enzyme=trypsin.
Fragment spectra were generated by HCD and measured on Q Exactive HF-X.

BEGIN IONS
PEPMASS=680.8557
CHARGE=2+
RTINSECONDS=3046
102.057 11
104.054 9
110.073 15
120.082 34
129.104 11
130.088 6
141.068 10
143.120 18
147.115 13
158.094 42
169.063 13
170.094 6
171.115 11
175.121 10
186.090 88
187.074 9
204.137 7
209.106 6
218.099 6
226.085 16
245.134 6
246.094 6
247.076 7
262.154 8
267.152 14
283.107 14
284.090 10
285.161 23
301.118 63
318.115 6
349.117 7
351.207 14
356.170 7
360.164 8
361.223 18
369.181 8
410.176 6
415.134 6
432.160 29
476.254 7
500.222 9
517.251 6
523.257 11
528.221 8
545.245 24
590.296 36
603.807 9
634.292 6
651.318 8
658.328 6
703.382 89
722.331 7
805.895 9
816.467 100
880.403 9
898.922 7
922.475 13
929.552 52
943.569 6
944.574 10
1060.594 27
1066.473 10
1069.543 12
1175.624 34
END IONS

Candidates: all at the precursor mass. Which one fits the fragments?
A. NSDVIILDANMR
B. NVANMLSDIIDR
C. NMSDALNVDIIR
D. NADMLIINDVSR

Candidate D, NADMLIINDVSR. Matched b and y fragment ions: 1 for A, 2 for B, 2 for C and 15 for D.

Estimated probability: 99%
Ion assignments:
M immonium	104.054
a2	158.094
b2-NH3	169.063
y1	175.121
b2	186.090
internal AD	187.074
internal ML	245.134
internal DM	247.076
y2	262.154
b3-H2O	283.107
b3-NH3	284.090
b3	301.118
internal ADM	318.115
internal DML	360.164
y3	361.223
b4-NH3	415.134
b4	432.160
y4	476.254
a5	517.251
b5-NH3	528.221
b5	545.245
y5	590.296
b6	658.328
y6	703.382
y7	816.467
y8	929.552
y9	1060.594
y10	1175.624